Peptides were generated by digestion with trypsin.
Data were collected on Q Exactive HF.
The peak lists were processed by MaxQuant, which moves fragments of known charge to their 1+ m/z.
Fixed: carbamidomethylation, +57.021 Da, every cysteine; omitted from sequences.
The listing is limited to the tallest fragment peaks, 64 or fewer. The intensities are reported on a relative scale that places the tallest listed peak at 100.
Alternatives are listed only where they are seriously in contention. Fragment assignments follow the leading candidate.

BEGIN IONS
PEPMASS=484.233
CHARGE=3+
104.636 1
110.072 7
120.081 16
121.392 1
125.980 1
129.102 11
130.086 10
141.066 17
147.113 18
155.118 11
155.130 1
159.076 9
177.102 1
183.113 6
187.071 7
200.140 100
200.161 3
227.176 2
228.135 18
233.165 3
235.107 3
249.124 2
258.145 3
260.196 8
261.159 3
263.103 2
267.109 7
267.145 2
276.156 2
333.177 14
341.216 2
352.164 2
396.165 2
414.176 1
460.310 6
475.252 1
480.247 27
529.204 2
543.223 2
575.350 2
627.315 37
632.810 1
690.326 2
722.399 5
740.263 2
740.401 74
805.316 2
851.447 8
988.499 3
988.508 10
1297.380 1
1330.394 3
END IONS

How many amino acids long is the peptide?
12 residues.

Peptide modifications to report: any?
No reportable modification.

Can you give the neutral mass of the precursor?
Computed: 1449.677 Da. Method: (m/z − 1.00728) × 3.

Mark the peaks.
{"y1": 147.113, "y2": 260.196, "y4": 460.310, "y5": 575.350, "y6": 722.399, "y7": 851.447, "y8": 988.508, "y10(2+)": 632.810, "y11(2+)": 690.326, "b2": 187.071, "y1-H2O": 129.102, "y1-NH3": 130.086, "a2": 159.076, "int. FEH-H2O": 396.165, "int. FEH": 414.176, "int. DFEH": 529.204, "int. FEHE": 543.223, "imm H": 110.072, "imm F": 120.081}

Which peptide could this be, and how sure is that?
ADFEHEFDSLLK
Reliability: 99%

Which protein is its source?
allantoicase (VDGE_03910, A0A444S0W1), residues 324 to 335 (other genes whose proteins hold it: 1).

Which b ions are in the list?
b2.

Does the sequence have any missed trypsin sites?
No missed cleavages.

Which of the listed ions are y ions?
y1, y2, y4, y5, y6, y7, y8, y10 and y11.